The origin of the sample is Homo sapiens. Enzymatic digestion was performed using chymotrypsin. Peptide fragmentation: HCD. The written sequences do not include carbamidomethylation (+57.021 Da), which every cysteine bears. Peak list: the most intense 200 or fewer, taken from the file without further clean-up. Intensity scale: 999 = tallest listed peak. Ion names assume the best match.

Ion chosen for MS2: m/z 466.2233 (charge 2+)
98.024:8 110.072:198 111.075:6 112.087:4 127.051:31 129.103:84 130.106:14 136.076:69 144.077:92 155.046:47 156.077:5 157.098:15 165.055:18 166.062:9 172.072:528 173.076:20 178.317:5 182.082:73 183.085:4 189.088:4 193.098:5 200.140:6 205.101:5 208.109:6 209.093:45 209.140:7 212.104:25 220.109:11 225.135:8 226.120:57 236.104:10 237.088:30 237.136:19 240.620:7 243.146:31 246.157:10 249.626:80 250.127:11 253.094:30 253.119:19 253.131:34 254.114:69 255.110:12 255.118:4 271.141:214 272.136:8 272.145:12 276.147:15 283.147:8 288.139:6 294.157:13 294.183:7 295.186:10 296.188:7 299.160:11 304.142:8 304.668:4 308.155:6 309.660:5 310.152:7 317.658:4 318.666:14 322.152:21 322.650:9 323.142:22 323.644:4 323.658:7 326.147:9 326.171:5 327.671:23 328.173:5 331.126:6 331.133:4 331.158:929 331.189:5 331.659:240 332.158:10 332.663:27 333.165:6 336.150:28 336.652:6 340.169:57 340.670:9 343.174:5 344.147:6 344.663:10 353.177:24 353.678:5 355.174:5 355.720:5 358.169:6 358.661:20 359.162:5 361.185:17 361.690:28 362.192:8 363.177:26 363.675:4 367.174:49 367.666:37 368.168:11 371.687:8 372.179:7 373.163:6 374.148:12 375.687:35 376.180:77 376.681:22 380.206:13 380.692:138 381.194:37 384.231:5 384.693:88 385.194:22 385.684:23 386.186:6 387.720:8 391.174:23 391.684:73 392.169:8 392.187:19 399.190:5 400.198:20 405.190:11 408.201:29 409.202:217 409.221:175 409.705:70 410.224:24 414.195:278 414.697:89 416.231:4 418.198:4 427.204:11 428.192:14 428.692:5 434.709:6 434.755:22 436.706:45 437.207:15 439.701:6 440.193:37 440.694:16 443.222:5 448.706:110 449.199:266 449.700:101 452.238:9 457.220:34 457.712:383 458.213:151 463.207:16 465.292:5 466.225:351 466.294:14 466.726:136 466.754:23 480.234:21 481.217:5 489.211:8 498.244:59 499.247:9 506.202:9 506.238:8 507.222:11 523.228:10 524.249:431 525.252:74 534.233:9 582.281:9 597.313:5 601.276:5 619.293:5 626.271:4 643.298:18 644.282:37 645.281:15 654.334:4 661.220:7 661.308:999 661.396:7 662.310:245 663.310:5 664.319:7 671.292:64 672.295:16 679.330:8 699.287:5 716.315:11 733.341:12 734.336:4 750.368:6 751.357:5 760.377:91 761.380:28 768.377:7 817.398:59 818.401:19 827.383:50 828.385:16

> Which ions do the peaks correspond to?
ion	m/z
y1	182.082
y2	253.119
y3	409.221
y4	524.249
y5	661.308
y5++	331.158
y6	760.377
y6++	380.692
y7	817.398
y7++	409.202
b2	172.072
b3	271.141
b4	408.201
b5	523.228
b6	679.330
b6++	340.169
b7	750.368
b7++	375.687
y4-H2O	506.238
y4-NH3	507.222
y5-H2O	643.298
y5-NH3	644.282
y5-H2O++	322.152
y6-H2O++	371.687
y6-NH3++	372.179
y7-H2O++	400.198
b2-NH3	155.046
b3-H2O	253.131
b3-NH3	254.114
b4-NH3	391.174
b5-NH3	506.202
b7-NH3	733.341
b7-NH3++	367.174
a2	144.077
a3	243.146
a4	380.206
precursor-H2O++	457.220
precursor-NH3++	457.712
precursor++	466.225
GV-CO internal	129.103
GV internal	157.098
VH-CO internal	209.140
VH internal	237.136
HD internal	253.094
DR internal	272.136
GVH internal	294.157
DRA internal	343.174
HDRA internal	480.234
imm(H)	110.072
imm(R-NH3)	112.087
imm(Y)	136.076
imm(H) isotope	111.075
GV-CO internal isotope	130.106
b2 isotope	173.076
y1 isotope	183.085
b3-NH3 isotope	255.118
b3 isotope	272.145
y5++ isotope	331.659
y5++ 2nd isotope	332.158
b6++ isotope	340.670
y6++ isotope	381.194
y7++ isotope	409.705
y3 isotope	410.224
precursor-NH3++ isotope	458.213
precursor++ isotope	466.726
y4 isotope	525.252
y5-NH3 isotope	645.281
y5 isotope	662.310
y5 2nd isotope	663.310
y6 isotope	761.380
y7 isotope	818.401

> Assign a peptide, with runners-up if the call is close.
NGVHDRAY (confidence 99%)

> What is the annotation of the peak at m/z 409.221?
Peak m/z 409.221 -> y3: the last 3 residues (RAY), charge 1+.

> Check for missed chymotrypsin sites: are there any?
No.

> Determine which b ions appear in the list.
b2, b3, b4, b5, b6 and b7.